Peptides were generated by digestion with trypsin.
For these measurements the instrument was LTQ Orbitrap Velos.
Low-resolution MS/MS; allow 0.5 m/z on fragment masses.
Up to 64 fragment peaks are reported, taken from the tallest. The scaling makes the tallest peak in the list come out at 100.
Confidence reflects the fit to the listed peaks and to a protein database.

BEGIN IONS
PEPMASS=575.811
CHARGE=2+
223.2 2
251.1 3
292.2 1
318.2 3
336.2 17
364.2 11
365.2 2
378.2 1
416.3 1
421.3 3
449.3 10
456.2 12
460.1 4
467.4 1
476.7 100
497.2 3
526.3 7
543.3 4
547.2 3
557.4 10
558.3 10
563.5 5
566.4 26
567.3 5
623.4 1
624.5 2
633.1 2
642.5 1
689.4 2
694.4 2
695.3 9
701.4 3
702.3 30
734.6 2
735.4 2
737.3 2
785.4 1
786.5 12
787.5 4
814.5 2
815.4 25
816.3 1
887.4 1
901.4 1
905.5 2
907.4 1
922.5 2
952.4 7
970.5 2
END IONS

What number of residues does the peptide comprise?
A total of 9 residues.

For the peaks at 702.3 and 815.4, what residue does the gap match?
Delta = 113.1; match: leucine or isoleucine (L/I) (residue mass 113.1).

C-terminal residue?
R, that is, arginine.

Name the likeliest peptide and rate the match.
VVHIMDFQR(+6.02)
Estimated probability: 0.99

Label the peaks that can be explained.
y3 456.2
y5 702.3
y6 815.4
y7++ 476.7
y8++ 526.3
b3 336.2
b4 449.3
b6 695.3
b8 970.5
b3-H2O 318.2
a4 421.3
y6 M+1 816.3

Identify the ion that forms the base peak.
Assignment for m/z 476.7: y7++, i.e. the last 7 residues (HIMDFQR), charge 2+.

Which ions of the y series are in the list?
y3, y5, y6, y7 and y8.